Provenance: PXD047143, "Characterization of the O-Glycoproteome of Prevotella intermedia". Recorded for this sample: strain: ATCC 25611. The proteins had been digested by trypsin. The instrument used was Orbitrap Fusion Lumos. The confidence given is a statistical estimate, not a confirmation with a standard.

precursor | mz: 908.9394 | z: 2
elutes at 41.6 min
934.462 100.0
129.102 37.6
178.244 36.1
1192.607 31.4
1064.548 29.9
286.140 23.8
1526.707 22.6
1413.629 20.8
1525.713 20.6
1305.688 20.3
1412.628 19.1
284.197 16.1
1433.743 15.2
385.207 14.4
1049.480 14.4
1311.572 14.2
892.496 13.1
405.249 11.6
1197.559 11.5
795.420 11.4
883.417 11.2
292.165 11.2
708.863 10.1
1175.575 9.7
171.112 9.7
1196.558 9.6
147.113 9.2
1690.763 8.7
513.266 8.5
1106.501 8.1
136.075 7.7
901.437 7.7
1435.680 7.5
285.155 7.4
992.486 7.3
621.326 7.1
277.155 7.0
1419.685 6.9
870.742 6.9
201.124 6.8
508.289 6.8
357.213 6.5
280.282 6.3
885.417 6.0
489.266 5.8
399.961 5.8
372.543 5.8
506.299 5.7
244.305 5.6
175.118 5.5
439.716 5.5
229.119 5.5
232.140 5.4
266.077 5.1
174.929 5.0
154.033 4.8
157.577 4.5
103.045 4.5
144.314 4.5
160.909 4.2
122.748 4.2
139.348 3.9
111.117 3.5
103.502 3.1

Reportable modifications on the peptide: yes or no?
No.

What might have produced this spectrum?
KYLTDFDPEAEGYLR - 0.99

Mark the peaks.
y8 934.462; y13 13C 1526.707; y12 13C 1413.629; y13 1525.713; y12 1412.628; y9 1049.480; y11 1311.572; b3 405.249; y10 13C 1197.559; b7 883.417; b2 292.165; y10 1196.558; Imm-Y 136.075; b5 621.326; y4 508.289; b4-NH3 489.266; b4 506.299; y1 175.118

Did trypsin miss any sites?
The sequence shows 1: after K1.

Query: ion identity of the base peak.
At m/z 934.462: y8, corresponding to the last 8 residues (PEAEGYLR), charge 1+.